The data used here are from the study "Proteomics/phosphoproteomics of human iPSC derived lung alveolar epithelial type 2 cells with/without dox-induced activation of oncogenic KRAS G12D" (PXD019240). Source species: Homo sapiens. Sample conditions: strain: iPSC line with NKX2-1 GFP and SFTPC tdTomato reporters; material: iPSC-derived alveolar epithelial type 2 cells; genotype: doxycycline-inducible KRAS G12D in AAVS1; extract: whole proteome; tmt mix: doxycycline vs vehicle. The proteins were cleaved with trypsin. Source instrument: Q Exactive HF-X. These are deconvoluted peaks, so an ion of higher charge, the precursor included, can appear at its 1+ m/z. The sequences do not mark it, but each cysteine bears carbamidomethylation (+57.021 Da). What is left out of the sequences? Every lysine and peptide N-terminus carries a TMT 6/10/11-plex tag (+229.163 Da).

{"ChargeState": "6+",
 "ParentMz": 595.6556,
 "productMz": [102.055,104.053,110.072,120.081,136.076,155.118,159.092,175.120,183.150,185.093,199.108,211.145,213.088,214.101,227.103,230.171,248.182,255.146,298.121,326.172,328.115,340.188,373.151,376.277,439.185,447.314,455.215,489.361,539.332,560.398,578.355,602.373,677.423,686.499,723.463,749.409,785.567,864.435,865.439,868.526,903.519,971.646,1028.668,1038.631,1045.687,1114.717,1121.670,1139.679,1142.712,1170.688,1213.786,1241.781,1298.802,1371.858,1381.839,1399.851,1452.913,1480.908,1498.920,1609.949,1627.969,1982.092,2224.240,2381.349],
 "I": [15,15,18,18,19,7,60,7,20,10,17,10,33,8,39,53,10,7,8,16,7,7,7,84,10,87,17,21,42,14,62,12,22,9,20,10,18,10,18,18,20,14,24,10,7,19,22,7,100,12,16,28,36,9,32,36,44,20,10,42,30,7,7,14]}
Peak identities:
102.06,imm E
104.05,imm M
159.09,imm W
183.15,PI-28 internal
185.09,DP-28 internal
199.11,PE-28 internal
211.15,PI internal
213.09,DP internal
227.10,PE internal
230.17,cleaved tag
326.17,DPI internal
328.12,DPD internal
340.19,PIE internal
373.15,WAD internal
376.28,y1
439.19,PDPE internal
447.31,y2
455.22,DPIE internal
578.36,y3
677.42,y4
686.50,b2
785.57,b3
903.52,y6
971.65,b4
1028.67,b5
1114.72,a6
1142.71,b6
1213.79,a7
1241.78,b7
1298.80,b8
1371.86,a9
1381.84,b9-18
1399.85,b9
1480.91,b10-18
1498.92,b10
1609.95,b11-18
1627.97,b11
1982.09,b14-18
Candidate: VKVWGNVGTVEWADPIEDPDPEVMAK (99%)
Molecular formula: C154[13C]12H257N34[15N]3O47S | Backbone bonds with an ion: 15 of 25 | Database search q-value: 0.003 | From protein: Heterogeneous nuclear ribonucleoprotein Q (SYNCRIP, O60506) | Residues: 311-336 | Organism: Homo sapiens